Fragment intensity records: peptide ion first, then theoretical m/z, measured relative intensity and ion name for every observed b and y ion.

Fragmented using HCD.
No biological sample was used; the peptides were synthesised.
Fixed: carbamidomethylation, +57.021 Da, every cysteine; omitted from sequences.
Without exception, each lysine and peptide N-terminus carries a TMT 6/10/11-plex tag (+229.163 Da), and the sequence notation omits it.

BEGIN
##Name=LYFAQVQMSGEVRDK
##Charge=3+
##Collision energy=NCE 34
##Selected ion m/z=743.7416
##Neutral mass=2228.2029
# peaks
'343.254': 999 = b1; '373.740': 583 = y4^2+; '376.276': 833 = y1
'491.303': 250 = y2; '506.318': 500 = b2; '639.837': 166 = y9^2+
'653.386': 500 = b3; '689.372': 166 = y10^2+; '724.423': 416 = b4
'746.472': 166 = y4; '753.401': 250 = y11^2+; '788.919': 333 = y12^2+
'852.482': 666 = b5; '862.454': 416 = y13^2+; '869.961': 83 = b13^2+
'927.474': 166 = b14^2+; '943.985': 500 = y14^2+; '951.550': 250 = b6
'1019.568': 166 = y7; '1079.609': 83 = b7; '1150.609': 83 = y8
'1278.667': 83 = y9
END

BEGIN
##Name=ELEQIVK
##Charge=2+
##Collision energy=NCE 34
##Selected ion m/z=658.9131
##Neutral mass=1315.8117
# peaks
'359.213': 869 = b1; '376.276': 999 = y1; '472.297': 370 = b2
'475.344': 669 = y2; '588.428': 350 = y3; '601.339': 809 = b3
'716.487': 569 = y4; '729.398': 789 = b4; '842.482': 809 = b5
'845.529': 500 = y5; '941.551': 609 = b6; '958.613': 589 = y6
END

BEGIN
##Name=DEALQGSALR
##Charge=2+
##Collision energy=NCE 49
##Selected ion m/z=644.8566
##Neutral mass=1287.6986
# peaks
'175.119': 779 = y1; '288.203': 80 = y2; '345.197': 549 = b1
'359.240': 50 = y3; '474.240': 809 = b2; '503.294': 80 = y5
'545.277': 999 = b3; '631.352': 70 = y6; '658.361': 410 = b4
'744.436': 20 = y7; '786.419': 100 = b5; '815.473': 60 = y8
'843.441': 90 = b6; '930.473': 30 = b7; '944.516': 70 = y9
END

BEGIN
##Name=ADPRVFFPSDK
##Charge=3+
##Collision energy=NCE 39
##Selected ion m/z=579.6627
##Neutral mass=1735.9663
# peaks
'301.207': 60 = b1; '338.197': 20 = y4^2+; '376.276': 130 = y1
'416.234': 969 = b2; '491.303': 20 = y2; '578.335': 30 = y3
'580.327': 160 = b8^2+; '612.851': 10 = y8^2+; '661.377': 999 = y9^2+
'675.387': 150 = y4; '681.356': 10 = b10^2+; '822.456': 40 = y5
'969.524': 20 = y6; '1068.593': 20 = y7
END

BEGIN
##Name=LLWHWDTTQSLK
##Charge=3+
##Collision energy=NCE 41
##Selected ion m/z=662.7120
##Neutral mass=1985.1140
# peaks
'343.254': 460 = b1; '376.276': 420 = y1; '390.242': 300 = b4^2+
'456.338': 999 = b2; '483.282': 80 = b5^2+; '489.360': 330 = y2
'540.795': 480 = b6^2+; '576.392': 539 = y3; '591.319': 70 = b7^2+
'641.843': 20 = b8^2+; '642.418': 779 = b3; '704.450': 220 = y4
'779.477': 440 = b4; '805.498': 190 = y5; '906.546': 140 = y6
'965.556': 20 = b5; '1021.573': 140 = y7; '1080.583': 30 = b6
'1207.652': 30 = y8
END

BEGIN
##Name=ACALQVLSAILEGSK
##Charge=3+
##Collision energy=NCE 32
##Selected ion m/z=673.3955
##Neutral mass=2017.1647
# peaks
'376.276': 270 = y1; '381.732': 10 = y5^2+; '461.238': 10 = b2
'463.308': 280 = y2; '520.329': 999 = y3; '532.275': 80 = b3
'645.359': 130 = b4; '649.372': 729 = y4; '762.456': 529 = y5
'773.418': 579 = b5; '872.486': 370 = b6; '875.540': 150 = y6
'946.577': 40 = y7; '985.570': 110 = b7; '1033.609': 70 = y8
'1072.602': 50 = b8; '1143.639': 110 = b9; '1146.693': 20 = y9
'1256.723': 50 = b10
END

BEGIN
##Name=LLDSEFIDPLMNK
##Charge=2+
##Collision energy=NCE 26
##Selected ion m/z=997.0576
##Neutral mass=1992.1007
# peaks
'343.254': 91 = b1; '456.338': 91 = b2; '490.319': 91 = y2
'571.365': 454 = b3; '787.440': 91 = b5; '831.496': 999 = y5
'934.508': 91 = b6; '946.523': 182 = y6; '1047.592': 91 = b7
'1162.619': 818 = b8; '1422.750': 272 = y10
END

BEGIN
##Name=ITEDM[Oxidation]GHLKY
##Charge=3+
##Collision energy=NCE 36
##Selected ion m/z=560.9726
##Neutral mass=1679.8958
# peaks
'343.254': 120 = b1; '395.245': 200 = y4^2+; '423.755': 60 = y5^2+
'444.302': 80 = b2; '497.273': 40 = y6^2+; '515.247': 130 = b7^2+
'539.339': 999 = y2; '554.787': 10 = y7^2+; '571.789': 20 = b8^2+
'573.345': 150 = b3; '652.423': 819 = y3; '669.832': 20 = y9^2+
'688.371': 759 = b4; '789.482': 80 = y4; '835.407': 80 = b5
'846.503': 80 = y5; '892.428': 170 = b6
END